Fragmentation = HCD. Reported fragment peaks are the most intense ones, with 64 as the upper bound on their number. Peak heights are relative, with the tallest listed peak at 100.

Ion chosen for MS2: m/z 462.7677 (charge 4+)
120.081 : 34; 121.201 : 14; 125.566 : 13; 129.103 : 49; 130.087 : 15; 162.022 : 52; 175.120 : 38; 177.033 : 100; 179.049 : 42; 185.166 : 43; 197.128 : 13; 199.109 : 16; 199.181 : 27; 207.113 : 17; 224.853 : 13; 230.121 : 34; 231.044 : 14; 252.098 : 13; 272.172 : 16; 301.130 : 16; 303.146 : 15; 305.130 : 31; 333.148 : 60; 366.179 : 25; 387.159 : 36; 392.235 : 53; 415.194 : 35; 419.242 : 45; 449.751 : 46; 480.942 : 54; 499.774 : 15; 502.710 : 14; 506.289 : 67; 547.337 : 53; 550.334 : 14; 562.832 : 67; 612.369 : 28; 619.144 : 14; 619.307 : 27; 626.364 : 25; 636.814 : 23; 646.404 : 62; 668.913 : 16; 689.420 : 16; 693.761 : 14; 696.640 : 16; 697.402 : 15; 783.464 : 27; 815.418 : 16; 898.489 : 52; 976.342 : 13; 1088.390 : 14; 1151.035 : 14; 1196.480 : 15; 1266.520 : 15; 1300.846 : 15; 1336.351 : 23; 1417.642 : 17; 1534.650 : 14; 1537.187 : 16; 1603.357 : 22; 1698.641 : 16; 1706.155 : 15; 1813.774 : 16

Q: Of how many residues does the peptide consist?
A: A total of 17 residues.

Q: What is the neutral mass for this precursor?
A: Result 1847.042 Da; calc: (m/z − 1.00728) × 4.

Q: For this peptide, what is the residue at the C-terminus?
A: R, arginine.

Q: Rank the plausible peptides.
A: SGVNGPLVILDHVKFPR
P(correct): 99%

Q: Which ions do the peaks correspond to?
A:
m/z 562.832: y9^2
m/z 506.289: y8^2
m/z 646.404: y5
m/z 392.235: y6^2
m/z 547.337: y4
m/z 898.489: y7
m/z 449.751: y7^2
m/z 419.242: y3
m/z 175.120: y1
m/z 415.194: b5
m/z 120.081: imm F
m/z 612.369: y10^2
m/z 783.464: y6
m/z 366.179: int LDH
m/z 272.172: y2
m/z 668.913: y11^2

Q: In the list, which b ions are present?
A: b5.

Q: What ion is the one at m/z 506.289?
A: The signal at m/z 506.289 is annotated y8^2: the last 8 residues (LDHVKFPR), charge 2+.